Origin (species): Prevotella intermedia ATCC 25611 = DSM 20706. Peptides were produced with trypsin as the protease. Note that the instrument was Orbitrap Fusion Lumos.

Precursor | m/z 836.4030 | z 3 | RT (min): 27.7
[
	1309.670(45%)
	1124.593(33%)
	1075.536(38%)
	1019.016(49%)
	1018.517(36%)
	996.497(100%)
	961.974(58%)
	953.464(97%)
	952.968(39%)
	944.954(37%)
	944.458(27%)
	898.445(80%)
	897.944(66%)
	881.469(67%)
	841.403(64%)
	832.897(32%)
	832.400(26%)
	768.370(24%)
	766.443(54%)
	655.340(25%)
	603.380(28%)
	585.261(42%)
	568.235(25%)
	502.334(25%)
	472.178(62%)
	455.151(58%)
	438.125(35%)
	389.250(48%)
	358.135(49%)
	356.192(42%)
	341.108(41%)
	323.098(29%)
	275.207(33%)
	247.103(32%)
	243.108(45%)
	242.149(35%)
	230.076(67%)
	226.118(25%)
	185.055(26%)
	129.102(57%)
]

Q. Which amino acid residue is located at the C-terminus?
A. K (lysine).

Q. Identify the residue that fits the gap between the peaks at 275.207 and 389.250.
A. The residue matching the gap of 114.043 is asparagine (N), residue mass 114.043.

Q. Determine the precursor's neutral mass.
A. It is 2506.187 Da, since (m/z − 1.00728) × 3 gives that value.

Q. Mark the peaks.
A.
y8+ 996.497
y16-NH3++ 953.464
y15++ M+1 898.445
b2+ 230.076
y7+ 881.469
y15++ 897.944
y14++ 841.403
b4+ 472.178
y16++ 961.974
b4-NH3+ 455.151
y1-H2O+ 129.102
y6+ 766.443
b3+ 358.135
y17++ M+1 1019.016
y3+ 389.250
y11+ 1309.670
int NQ 243.108
b5+ 585.261
int QNI 356.192
b3-NH3+ 341.108
y16-H2O++ 952.968
y18++ 1075.536
y17++ 1018.517
int IQ 242.149
y2+ 275.207
y9+ 1124.593
y14-NH3++ 832.897
y5+ 603.380
y14-H2O++ 832.400
b5-NH3+ 568.235
y11++ 655.340
y4+ 502.334
y13-NH3++ 768.370

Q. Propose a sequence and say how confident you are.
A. DNQNIQIEQDGQKDDYTLNKK - 99%

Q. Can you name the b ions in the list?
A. b2, b3, b4 and b5.

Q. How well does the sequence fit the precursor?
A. That is an error of -2.6 ppm, since the calculated m/z is 836.4051.

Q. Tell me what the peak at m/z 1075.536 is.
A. What appears at m/z 1075.536 is y18++, namely the last 18 residues (NIQIEQDGQKDDYTLNKK), charge 2+.

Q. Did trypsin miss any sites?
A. 2, on the C-terminal side of K13 and K20.